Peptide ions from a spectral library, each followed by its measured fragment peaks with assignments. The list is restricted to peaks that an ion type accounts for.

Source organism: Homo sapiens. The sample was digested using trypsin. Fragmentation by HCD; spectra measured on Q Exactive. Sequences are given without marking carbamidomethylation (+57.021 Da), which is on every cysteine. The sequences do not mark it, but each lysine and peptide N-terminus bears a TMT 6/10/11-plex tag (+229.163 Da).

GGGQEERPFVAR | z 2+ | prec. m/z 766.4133
158.092 3 y1-NH3
175.119 28 y1
217.134 7 internal PF-CO
230.170 16 whole tag
245.129 8 internal PF
287.192 4 b1
344.197 4 internal PFV
344.213 5 b2
401.235 3 b3
472.244 9 b7++
501.298 4 a4
512.256 3 b8-NH3++
529.294 5 b4
572.319 5 y5-NH3
589.347 24 y5
643.839 6 b10++
658.338 16 b5
679.358 5 b11++
728.422 4 y6-NH3
745.449 4 y6
757.409 8 precursor-H2O++
757.901 100 precursor-NH3++
759.385 5 a6
787.381 11 b6
874.491 6 y7
926.457 11 b7-NH3
943.487 4 b7
1170.576 4 b9-NH3
ID confidence: near certain, 99%

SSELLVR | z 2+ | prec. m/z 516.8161
112.087 6 Imm-R-NH3
158.092 15 y1-NH3
175.119 100 y1
230.170 52 whole tag
257.161 13 y2-NH3
289.208 6 a1
317.203 10 b1
370.245 5 y3-NH3
500.356 15 y4
505.284 5 a3
507.813 5 precursor-H2O++
533.278 52 b3
618.367 6 a4
646.363 81 b4
716.432 9 y6
731.451 8 a5
759.447 49 b5
858.517 9 b6
ID confidence: very likely, 95%

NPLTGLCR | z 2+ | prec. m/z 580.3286
112.087 6 Imm-R-NH3
133.043 7 Imm-C(cam)
158.093 17 y1-NH3
175.119 100 y1
230.171 81 whole tag
316.219 12 a1
318.124 12 y2-NH3
344.214 37 b1
441.268 5 b2
505.256 5 y4
554.351 8 b3
571.324 5 precursor-H2O++
571.815 5 precursor-NH3++
606.304 8 y5
655.399 6 b4
712.421 20 b5
799.415 5 y7-NH3
816.441 35 y7
825.506 6 b6
985.542 15 b7
ID confidence: near certain, 99%

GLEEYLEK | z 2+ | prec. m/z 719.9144
136.076 21 Imm-Y
230.170 100 whole tag
259.196 7 a1
287.192 16 b1
372.281 12 a2
376.276 45 y1
400.277 20 b2
501.324 14 a3
505.320 20 y2
529.320 34 b3
618.403 13 y3
630.372 12 a4
658.363 44 b4
781.470 17 y4
793.429 9 a5
821.427 32 b5
892.504 5 y5-H2O
910.510 6 y5
934.511 19 b6
1039.559 5 y6
1063.551 22 b7
ID confidence: near certain, 99%

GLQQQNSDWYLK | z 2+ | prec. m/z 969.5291
136.076 14 Imm-Y
159.092 16 Imm-W
230.170 100 whole tag
257.125 5 internal QQ
259.197 12 a1
287.192 42 b1
302.114 6 internal DW
372.282 28 a2
376.277 61 y1
400.276 42 b2
489.361 33 y2
500.341 16 a3
503.190 4 internal NSDW
528.336 45 b3
628.400 13 a4
652.425 23 y3
656.395 23 b4
756.459 10 a5
784.453 14 b5
838.505 27 y4
898.499 10 b6
899.499 11 b6 M+1
953.531 4 y5
985.530 4 b7
1040.566 7 y6
1083.528 14 b8-NH3
1100.556 33 b8
1101.559 37 b8 M+1
1154.608 5 y7
1258.643 3 a9
1286.633 3 b9
ID confidence: near certain, 99%

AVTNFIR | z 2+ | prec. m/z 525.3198
112.087 5 Imm-R-NH3
120.081 49 Imm-F
158.093 15 y1-NH3
175.119 93 y1
216.098 6 internal TN
230.171 52 whole tag
271.177 16 y2-NH3
273.213 12 a1
288.204 7 y2
301.208 22 b1
363.167 7 internal TNF
372.281 7 a2
400.276 27 b2
418.245 7 y3-NH3
435.272 4 y3
483.315 5 b3-H2O
501.324 22 b3
516.314 7 precursor-H2O++
532.287 6 y4-NH3
549.316 6 y4
587.373 14 a4
597.358 7 b4-H2O
615.368 100 b4
650.363 14 y5
734.442 28 a5
749.432 16 y6
762.437 58 b5
875.520 7 b6
ID confidence: near certain, 99%